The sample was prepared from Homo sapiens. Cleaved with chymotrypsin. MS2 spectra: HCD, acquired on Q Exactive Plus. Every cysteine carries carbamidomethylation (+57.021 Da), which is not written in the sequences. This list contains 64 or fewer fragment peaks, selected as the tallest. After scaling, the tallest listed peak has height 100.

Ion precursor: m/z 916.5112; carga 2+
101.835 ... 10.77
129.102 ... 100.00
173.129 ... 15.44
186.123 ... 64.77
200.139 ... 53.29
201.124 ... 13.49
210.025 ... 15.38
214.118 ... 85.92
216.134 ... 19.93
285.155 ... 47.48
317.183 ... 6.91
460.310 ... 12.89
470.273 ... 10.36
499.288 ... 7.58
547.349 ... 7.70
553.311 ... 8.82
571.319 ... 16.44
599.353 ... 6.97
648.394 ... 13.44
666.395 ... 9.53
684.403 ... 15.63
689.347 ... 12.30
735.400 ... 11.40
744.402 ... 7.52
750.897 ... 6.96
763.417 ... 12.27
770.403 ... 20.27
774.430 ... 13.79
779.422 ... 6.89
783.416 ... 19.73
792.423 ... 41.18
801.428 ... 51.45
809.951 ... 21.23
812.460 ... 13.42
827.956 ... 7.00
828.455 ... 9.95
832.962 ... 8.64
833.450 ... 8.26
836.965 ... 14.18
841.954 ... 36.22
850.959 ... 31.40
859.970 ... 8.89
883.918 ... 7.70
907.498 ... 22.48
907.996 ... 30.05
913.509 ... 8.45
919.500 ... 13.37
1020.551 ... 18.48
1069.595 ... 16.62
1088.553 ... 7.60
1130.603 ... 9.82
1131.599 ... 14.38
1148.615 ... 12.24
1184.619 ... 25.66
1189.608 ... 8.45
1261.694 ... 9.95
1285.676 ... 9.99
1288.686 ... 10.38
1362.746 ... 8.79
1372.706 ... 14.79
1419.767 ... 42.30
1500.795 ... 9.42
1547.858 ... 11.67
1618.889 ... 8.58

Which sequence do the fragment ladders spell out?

The precursor's neutral mass is 1831.008 Da, given m/z 916.5112 and charge 2+.

Here is the y series, read from the C-terminus and starting from water plus a proton (19.018):
y? 460.310: +441.292 = a gap, not read here
y? 547.349: +87.039 = S
y? 648.394: +101.045 = T
y? 763.417: +115.023 = D
y? 919.500: +156.083 = a mass that would fit R, or G + V
y? 1020.551: +101.051 = T
y? 1148.615: +128.064 = Q
y? 1261.694: +113.079 = L/I
y? 1362.746: +101.052 = T
y? 1419.767: +57.021 = G
y? 1547.858: +128.091 = K
y? 1618.889: +71.031 = A
End of the y ladder to MH+: 213.13 = a mass that would fit G + R, or N + V

b ladder, starting at 1.007 for a proton, read from the N-terminus:
b2 214.118: +213.111 = a mass that would fit G + R, or N + V
b3 285.155: +71.037 = A
b5 470.273: +185.118 = a mass that would fit G + K
b6 571.319: +101.046 = T
b7 684.403: +113.084 = L/I
b8 812.460: +128.057 = Q
b9 913.509: +101.049 = T
b? 1069.595: +156.086 = a mass that would fit R, or G + V
b? 1184.619: +115.024 = D
b? 1285.676: +101.057 = T
b? 1372.706: +87.030 = S
b? 1500.795: +128.089 = K
Interval from the last b ion to the full peptide (MH+ less H2O): 313.21 = a gap, not read here

These steps get as far as [213.111 Da]AKGTLQT[156.086 Da]DTSK[313.21 Da], leaving the gaps open. Mass does not tell L from I, so L stands for either.

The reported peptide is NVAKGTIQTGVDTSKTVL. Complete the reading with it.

Gap 213.111 -> NV (213.111)
Gap 156.086 -> GV (156.090)
Gap 313.21 -> TVL (313.200)
Calculated mass 1831.005 Da; observed 1831.008 Da.

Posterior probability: 99%
Peaks accounted for: 214.118 is b2; 186.123 is a2; 200.139 is internal AK; 801.428 is b16(2+); 285.155 is b3; 1419.767 is y14; 792.423 is b16-18(2+); 841.954 is b17-18(2+); 850.959 is b17(2+); 907.996 is precursor-17(2+); 1184.619 is b12; 907.498 is precursor-18(2+); 809.951 is y16(2+); 216.134 is internal SK; 1020.551 is y10; 1069.595 is b11; 571.319 is b6; 684.403 is b7; 173.129 is internal TV-28; 1372.706 is b14; 1131.599 is y11-17; 774.430 is y15(2+); 201.124 is internal TV; 648.394 is y6; 812.460 is b8; 919.500 is y9; 460.310 is y4; 763.417 is y7; 1148.615 is y11; 1547.858 is y15; 470.273 is b5; 1285.676 is b13; 1261.694 is y12; 1130.603 is y11-18; 666.395 is b7-18; 1500.795 is b15; 553.311 is b6-18; 1362.746 is y13; 1618.889 is y16; 913.509 is b9; 547.349 is y5; 750.897 is b15(2+); 317.183 is internal TSK